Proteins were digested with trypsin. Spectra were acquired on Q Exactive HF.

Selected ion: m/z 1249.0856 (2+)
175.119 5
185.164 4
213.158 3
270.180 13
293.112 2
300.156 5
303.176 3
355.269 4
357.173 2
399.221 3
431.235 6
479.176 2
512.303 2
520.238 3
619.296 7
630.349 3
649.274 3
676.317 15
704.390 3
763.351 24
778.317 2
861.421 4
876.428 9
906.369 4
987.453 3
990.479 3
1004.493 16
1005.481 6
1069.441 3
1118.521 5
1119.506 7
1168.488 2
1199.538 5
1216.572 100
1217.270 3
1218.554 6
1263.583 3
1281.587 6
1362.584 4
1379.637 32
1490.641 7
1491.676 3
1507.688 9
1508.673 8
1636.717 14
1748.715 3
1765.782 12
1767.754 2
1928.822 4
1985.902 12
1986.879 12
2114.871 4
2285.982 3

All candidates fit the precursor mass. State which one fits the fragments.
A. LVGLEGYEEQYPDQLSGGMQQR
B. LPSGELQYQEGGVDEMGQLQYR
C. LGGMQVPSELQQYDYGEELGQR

A

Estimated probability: 99%
Fragment assignments: 175.119 y1; 303.176 y2; 431.235 y3; 619.296 y5; 676.317 y6; 763.351 y7; 876.428 y8; 1004.493 y9; 1119.506 y10; 1216.572 y11; 1379.637 y12; 1507.688 y13; 1636.717 y14; 1765.782 y15; 1928.822 y16; 1985.902 y17; 2114.871 y18; 213.158 b2; 270.180 b3; 512.303 b5; 861.421 b8; 990.479 b9; 1118.521 b10; 1281.587 b11; 987.453 y9-NH3; 1199.538 y11-NH3; 1362.584 y12-NH3; 1490.641 y13-NH3; 1263.583 b11-H2O; 185.164 a2; 293.112 internal YE; 300.156 internal GLE; 357.173 internal DQL; 399.221 internal VGLE; 479.176 internal EGYE